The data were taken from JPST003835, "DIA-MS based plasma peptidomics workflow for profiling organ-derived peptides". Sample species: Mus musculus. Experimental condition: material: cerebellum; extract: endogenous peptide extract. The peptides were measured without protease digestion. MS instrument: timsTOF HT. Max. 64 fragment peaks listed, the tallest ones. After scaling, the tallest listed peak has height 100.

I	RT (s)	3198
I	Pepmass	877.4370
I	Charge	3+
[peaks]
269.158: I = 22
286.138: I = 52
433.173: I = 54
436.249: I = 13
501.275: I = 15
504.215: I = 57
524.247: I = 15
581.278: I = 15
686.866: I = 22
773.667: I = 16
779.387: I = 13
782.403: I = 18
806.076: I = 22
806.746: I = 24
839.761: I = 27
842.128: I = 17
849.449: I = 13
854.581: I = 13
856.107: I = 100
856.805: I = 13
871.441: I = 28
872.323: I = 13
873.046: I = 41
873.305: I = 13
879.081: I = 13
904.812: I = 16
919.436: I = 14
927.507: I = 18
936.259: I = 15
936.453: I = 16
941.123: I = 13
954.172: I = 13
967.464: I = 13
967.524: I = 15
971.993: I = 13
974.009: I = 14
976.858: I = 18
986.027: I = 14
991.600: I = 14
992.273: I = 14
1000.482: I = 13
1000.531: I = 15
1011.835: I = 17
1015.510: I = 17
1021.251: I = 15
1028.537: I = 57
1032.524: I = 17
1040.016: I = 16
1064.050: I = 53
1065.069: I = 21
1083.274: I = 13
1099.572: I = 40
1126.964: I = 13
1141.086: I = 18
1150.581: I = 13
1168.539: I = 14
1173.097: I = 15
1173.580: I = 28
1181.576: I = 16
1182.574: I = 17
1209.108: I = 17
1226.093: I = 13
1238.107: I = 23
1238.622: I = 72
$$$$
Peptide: (ac)-ATAM(ox)AASAAERAVLEEEFRWLLH, 90%
Modifications: acetylation on the N-terminus and oxidation on M4
Molecular formula: C116H180N32O36S
Monoisotopic mass: 2629.2959 Da
Mass error: -2.5 ppm
Explained intensity: 42%
Bond coverage: 10 of 22
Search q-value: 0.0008
Protein match: Protein rogdi homolog (Rogdi, Q3TDK6)
Residues: 2-24
Species: Mus musculus
Precursor neutral mass: 2629.289 Da
Residues the ladder does not order: A1-T2, S7-E10, R11-E16, F18-L21
Fragment matches: 269.158 y2, 286.138 b3, 433.173 b4, 436.249 y6^2, 504.215 b5, 806.076 y21^3, 849.449 y13^2, 856.107 precursor-CH4SO^3, 871.441 precursor-H2O^3, 1000.531 y7, 1028.537 y17^2, 1064.050 y18^2, 1099.572 y19^2, 1141.086 y20-CH4SO^2, 1173.097 y20^2, 1181.576 b21^2, 1238.107 b22^2